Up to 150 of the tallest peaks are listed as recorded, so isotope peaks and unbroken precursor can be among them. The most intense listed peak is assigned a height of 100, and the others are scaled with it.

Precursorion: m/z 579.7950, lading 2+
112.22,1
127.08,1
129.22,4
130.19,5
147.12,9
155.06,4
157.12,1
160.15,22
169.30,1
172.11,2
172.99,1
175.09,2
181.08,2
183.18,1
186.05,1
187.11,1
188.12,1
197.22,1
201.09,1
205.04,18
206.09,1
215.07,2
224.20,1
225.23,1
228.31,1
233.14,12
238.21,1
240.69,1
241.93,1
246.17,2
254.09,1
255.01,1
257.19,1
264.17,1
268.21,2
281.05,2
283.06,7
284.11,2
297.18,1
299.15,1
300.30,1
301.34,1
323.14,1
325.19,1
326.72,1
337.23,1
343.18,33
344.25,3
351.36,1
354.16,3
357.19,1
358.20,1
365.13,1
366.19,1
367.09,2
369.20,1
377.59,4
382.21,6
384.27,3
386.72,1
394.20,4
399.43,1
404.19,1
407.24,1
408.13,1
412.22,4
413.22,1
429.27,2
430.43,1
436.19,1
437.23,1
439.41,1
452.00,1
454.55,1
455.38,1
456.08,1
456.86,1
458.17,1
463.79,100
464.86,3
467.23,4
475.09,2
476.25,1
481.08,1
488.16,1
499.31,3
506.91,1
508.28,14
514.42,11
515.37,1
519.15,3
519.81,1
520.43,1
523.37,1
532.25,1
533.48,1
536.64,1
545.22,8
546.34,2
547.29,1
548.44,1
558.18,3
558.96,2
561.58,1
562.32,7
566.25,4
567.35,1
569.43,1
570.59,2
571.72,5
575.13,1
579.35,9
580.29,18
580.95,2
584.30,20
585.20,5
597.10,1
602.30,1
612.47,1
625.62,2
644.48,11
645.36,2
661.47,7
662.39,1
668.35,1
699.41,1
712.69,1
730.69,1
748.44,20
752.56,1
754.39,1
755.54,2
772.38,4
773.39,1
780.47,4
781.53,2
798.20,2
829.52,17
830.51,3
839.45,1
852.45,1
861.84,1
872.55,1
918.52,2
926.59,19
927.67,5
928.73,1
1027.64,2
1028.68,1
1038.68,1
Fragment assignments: 463.79 = y9 2+ | 343.18 = y3 | 926.59 = y9 | 205.04 = a2 | 829.52 = y8 | 233.14 = b2 | 514.42 = y10 2+ | 644.48 = y6 | 147.12 = y1 | 545.22 = y5 | 927.67 = y9 M+1 | 130.19 = y1-NH3 | 129.22 = y1-H2O | 772.38 = y7 | 830.51 = y8 M+1 | 645.36 = y6 M+1 | 215.07 = b2-H2O | 546.34 = y5 M+1 | 773.39 = y7 M+1
Sequence: MTPGQVSDPVK 99%
Calculated mass: 1157.5751 Da; Explained intensity: 46%; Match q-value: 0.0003; Precursor neutral mass: 1157.575 Da

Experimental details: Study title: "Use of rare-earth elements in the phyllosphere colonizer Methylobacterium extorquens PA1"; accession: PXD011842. The sample is from Methylorubrum extorquens PA1. Recorded for this sample: strain: PA1; material: bacterial cells. The proteins underwent trypsin digestion. MS/MS on Orbitrap Fusion, fragmentation by HCD. Fragment masses are of low resolution, good to about 0.5 m/z.